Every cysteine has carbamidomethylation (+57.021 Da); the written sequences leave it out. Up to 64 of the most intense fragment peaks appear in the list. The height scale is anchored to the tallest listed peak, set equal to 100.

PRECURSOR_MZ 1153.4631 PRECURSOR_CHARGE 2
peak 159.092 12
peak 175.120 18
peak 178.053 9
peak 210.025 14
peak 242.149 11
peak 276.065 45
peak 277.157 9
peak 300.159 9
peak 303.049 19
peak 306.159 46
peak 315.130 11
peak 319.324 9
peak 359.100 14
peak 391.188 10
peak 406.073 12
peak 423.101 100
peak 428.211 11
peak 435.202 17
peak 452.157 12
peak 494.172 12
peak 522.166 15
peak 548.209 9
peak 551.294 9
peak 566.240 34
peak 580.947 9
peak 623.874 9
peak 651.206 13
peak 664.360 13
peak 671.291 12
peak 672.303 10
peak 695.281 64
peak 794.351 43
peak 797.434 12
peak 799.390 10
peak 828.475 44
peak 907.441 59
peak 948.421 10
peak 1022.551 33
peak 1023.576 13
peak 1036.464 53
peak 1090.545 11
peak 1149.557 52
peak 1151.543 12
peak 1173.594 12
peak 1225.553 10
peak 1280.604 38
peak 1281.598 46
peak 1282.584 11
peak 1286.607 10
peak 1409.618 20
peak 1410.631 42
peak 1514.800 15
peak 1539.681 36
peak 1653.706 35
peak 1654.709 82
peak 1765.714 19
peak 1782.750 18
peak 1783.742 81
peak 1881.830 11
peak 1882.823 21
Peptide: CDM[Oxidation]VDDEEM[Oxidation]LELVEMEMR (90%)
Mods: oxidation on M3 and oxidation on M9
Calculated monoisotopic mass: 2304.8928 Da
Share of listed intensity explained: 39%
Neutral mass: 2304.912 Da
Residues whose order the peaks leave open: C1-D2, D5-M9
Assignments: 423.10 [b_3+]; 695.28 [y_5+]; 907.44 [y_7+]; 1036.46 [y_8+]; 1149.56 [y_9+]; 306.16 [y_2+]; 276.07 [b_2+]; 794.35 [y_6+]; 566.24 [y_4+]; 175.12 [y_1+]; 435.20 [y_3+]; 522.17 [b_4+]; 359.10 [b_3-CH4SO+]; 494.17 [a_4+]

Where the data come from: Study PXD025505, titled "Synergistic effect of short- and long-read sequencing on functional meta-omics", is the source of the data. The sample: organism: human gut metagenome; material: feces; clinical group: healthy; extract: protein fraction from sequential DNA/RNA/protein extraction, in-gel tryptic digest. The sample was digested using trypsin. Analysis was carried out on Q Exactive HF.